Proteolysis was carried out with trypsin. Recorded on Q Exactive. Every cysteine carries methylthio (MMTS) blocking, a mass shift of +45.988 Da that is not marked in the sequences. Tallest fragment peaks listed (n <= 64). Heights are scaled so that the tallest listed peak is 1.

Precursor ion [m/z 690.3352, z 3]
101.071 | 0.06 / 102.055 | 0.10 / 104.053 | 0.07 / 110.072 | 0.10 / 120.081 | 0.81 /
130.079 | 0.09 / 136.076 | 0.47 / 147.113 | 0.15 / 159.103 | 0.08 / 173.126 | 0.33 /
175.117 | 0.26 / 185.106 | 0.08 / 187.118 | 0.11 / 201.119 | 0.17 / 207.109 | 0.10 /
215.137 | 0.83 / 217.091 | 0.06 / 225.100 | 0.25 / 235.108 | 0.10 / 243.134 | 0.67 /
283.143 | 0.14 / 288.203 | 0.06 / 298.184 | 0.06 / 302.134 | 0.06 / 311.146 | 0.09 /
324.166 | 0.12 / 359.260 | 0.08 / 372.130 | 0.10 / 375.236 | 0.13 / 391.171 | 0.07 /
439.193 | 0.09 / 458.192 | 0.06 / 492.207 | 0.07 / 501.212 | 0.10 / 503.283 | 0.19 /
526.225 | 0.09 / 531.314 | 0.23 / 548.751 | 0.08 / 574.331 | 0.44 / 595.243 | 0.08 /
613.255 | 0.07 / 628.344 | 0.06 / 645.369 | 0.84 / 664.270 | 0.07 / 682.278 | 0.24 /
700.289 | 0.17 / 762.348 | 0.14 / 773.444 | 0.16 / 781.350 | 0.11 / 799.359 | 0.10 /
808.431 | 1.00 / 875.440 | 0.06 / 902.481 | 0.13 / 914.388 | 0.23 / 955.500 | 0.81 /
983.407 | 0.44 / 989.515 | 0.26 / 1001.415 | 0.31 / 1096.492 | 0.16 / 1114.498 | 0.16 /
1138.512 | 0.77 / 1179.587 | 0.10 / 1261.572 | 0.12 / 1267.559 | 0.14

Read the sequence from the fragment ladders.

With m/z 690.3352 and charge 3+, the precursor has a neutral mass of 2067.984 Da.

y-ion ladder, read starting at the C-terminus, from H2O plus a proton (19.018):
y1 175.117: +156.099 = R
y2 288.203: +113.086 = L/I
y3 375.236: +87.033 = S
y5 574.331: +199.095 = possibly A + Q (order not shown)
y6 645.369: +71.038 = A
y7 808.431: +163.062 = Y
y8 955.500: +147.069 = F
From the final y ion to the whole peptide (MH+): 1113.49 = an unread stretch

b fragments, read from the N-terminus, starting with one proton (1.007):
b2 225.100: +224.093 = possibly H + S (order not shown)
b3 324.166: +99.066 = V
b4 439.193: +115.027 = D
b5 526.225: +87.032 = S
b6 613.255: +87.030 = S
b7 700.289: +87.034 = S
b8 799.359: +99.070 = V
b9 914.388: +115.029 = D
b10 1001.415: +87.027 = S
b11 1114.498: +113.083 = L/I
b12 1261.572: +147.074 = F

From these steps alone: [224.093 Da]VDSSSVDSLFYA[199.095 Da]SLR. Any L could be I.

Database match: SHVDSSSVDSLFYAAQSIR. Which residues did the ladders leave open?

224.093: SH, 224.091 by calculation
199.095: AQ, 199.096 by calculation
Its calculated mass is 2067.986 Da, and the precursor gives 2067.984.

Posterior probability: 0.99
Interpreted peaks: imm(Q) 101.07 | imm(H) 110.07 | imm(F) 120.08 | imm(Y) 136.08 | y1 175.12 | b2 225.10 | int(YA) 235.11 | y2 288.20 | int(VDS) 302.13 | b3 324.17 | y3 375.24 | b4 439.19 | b10-H2O++ 492.21 | b10++ 501.21 | b5 526.23 | b11-H2O++ 548.75 | y5 574.33 | b6-H2O 595.24 | b6 613.26 | y6-NH3 628.34 | y6 645.37 | b7-H2O 682.28 | b7 700.29 | b8-H2O 781.35 | b8 799.36 | y7 808.43 | b9 914.39 | y8 955.50 | b10-H2O 983.41 | b10 1001.42 | b11-H2O 1096.49 | b11 1114.50 | b12 1261.57